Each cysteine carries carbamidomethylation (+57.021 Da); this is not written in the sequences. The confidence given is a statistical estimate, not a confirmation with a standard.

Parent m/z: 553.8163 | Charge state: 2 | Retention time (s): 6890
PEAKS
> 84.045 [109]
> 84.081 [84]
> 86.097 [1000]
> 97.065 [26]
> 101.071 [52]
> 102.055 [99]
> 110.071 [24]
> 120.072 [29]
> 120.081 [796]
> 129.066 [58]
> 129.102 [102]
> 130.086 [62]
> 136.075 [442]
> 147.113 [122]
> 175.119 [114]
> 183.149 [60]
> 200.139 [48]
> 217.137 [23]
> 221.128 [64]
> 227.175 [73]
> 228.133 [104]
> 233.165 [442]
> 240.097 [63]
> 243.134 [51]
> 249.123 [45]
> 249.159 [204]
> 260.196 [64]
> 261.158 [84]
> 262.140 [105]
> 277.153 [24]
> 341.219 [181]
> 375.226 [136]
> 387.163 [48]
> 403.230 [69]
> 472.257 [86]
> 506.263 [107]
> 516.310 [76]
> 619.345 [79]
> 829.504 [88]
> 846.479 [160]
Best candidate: FINLLMIDK
Conf.: 99%
PTMs: none | Formula: C52H87N11O13S | Calculated monoisotopic mass: 1105.6206 Da | Bond coverage: 6 of 8 | Protein: TRIB1_2 (MEDL_35368, A0A8S3SZ87) | Location: 446-454 | Protein's organism: Mytilus edulis | Precursor neutral mass: 1105.618 Da | Order not shown by the fragments: F1-I2, N3-L4
Matched peaks:
K-NH3 immonium: 84.081
L/I immonium: 86.097
F immonium: 120.081
y1-H2O: 129.102
y1-NH3: 130.086
y1: 147.113
int. IN-CO: 200.139
int. LL: 227.175
int. IN: 228.133
a2: 233.165
b2: 261.158
y2: 262.140
int. INL: 341.219
y3: 375.226
int. NLLM: 472.257
y4: 506.263
y5: 619.345
y7: 846.479

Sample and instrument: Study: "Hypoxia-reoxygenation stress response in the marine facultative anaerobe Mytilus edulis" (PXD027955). Organism of origin: Mytilus edulis. Recorded for this sample: material: digestive gland mitochondria; extract: phosphoprotein enrichment; treatment: hypoxia-reoxygenation (10 min anoxia, 15 min reoxygenation). The protein sample was treated with trypsin for digestion. The experiment used Q Exactive as its mass spectrometer.